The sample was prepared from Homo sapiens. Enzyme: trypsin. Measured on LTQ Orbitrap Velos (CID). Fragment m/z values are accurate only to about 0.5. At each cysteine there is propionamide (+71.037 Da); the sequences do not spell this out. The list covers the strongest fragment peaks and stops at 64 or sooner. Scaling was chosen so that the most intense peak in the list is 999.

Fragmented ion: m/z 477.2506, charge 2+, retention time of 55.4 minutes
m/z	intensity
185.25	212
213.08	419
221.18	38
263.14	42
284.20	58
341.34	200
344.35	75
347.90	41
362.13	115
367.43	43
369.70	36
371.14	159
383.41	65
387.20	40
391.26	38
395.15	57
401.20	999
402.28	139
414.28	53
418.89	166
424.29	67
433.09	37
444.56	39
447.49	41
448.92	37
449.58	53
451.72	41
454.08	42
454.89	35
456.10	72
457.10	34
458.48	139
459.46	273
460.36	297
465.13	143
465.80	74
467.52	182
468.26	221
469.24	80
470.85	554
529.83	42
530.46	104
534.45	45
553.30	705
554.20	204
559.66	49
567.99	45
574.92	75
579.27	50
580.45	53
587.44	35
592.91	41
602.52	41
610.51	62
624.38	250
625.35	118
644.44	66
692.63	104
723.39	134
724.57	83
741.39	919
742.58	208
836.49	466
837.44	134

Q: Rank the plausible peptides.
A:
  LVPGGEGPEV, probability 0.99

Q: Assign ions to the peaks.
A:
ion	m/z
a2	185.25
b2	213.08
y3	344.35
y4	401.20
y4 iso1	402.28
b5	424.29
precursor-H2O++	468.26
b6	553.30
b6 iso1	554.20
y8-H2O	723.39
y8	741.39
y8 iso1	742.58
b9	836.49
b9 iso1	837.44

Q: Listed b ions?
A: b2, b5, b6 and b9.

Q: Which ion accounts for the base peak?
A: m/z 401.20, ion y4, the last 4 residues (GPEV), charge 1+.

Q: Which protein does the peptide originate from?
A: U6 snRNA-associated Sm-like protein LSm5 (LSM5, Q9Y4Y9), residues 82 to 91.